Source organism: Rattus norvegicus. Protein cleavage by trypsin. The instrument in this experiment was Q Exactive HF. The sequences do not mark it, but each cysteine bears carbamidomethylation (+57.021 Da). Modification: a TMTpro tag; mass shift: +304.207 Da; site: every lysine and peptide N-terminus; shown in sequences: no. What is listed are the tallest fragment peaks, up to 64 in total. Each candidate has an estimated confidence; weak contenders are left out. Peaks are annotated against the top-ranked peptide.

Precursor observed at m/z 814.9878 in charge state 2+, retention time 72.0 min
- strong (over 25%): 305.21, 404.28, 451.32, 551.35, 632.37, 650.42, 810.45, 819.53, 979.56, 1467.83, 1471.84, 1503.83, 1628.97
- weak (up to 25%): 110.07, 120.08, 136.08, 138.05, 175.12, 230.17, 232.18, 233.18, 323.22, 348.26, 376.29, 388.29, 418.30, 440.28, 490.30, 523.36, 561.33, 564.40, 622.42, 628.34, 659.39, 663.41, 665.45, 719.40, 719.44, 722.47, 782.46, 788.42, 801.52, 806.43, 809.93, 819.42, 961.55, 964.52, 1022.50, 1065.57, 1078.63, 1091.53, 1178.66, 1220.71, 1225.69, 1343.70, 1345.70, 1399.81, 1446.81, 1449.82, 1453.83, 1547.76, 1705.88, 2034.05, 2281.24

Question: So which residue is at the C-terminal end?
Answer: Lysine [K].

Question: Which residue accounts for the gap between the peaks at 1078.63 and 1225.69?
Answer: The two peaks differ by 147.06; this matches phenylalanine (F), residue mass 147.07.

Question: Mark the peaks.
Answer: parent (1628.97), y5 (819.53), b1 (404.28), y1 (451.32), b4 (810.45), b2 (551.35), y6 (979.56), b3 (650.42), intact tag (305.21), y8 (1225.69), a1 (376.29), a4 (782.46), y2 (564.40), b7 (1065.57), Imm-F (120.08), y7 (1078.63), y4 (722.47), a3 (622.42), b8 (1178.66), y3 (665.45), a2 (523.36), b6 (964.52), y5-H2O (801.52), y6-H2O (961.55)

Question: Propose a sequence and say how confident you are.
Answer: VFVCPGTLK [99%]

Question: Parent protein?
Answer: Adhesion G protein-coupled receptor L2 (Adgrl2, O88923), residues 137 to 145; number of other genes with the same peptide: 1.